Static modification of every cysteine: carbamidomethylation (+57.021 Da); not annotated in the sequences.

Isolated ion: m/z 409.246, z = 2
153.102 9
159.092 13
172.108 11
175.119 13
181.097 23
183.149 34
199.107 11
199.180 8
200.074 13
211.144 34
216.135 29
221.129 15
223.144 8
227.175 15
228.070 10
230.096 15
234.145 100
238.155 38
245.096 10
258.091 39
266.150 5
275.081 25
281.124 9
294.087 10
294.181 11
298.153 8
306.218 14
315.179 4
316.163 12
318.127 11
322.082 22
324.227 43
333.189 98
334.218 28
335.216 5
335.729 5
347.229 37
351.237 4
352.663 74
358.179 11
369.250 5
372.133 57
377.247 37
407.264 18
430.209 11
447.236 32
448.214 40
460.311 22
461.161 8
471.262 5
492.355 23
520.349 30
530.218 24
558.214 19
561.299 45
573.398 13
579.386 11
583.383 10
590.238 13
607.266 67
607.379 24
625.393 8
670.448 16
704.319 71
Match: M[Oxidation]PILISK
Confidence: 99%
Could also be: none in contention
Modifications: oxidation on M1
Chemical formula: C37H68N8O10S
Monoisotopic mass: 816.4779 Da
Matched intensity: 26%
Cleavages seen: 5 of 6
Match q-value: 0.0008
Measured neutral mass: 816.477 Da
Order not shown by the fragments: S6-K7
Interpreted peaks: y2 234.145, y3 347.229, y4 460.311, y5 573.398, y6 670.448, y6^2 335.729, b2 245.096, b3 358.179, b4 471.262, y2-H2O 216.135, b2-CH4SO 181.097, b3-CH4SO 294.181, b4-CH4SO 407.264, b5-CH4SO 520.349, b6-CH4SO 607.379, precursor-CH4SO^2 377.247

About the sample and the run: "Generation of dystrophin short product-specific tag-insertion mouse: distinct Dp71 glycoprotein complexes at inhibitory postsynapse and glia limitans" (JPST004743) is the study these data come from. This one is from Mus musculus. The proteins were cleaved with trypsin. Acquisition: HCD on Q Exactive.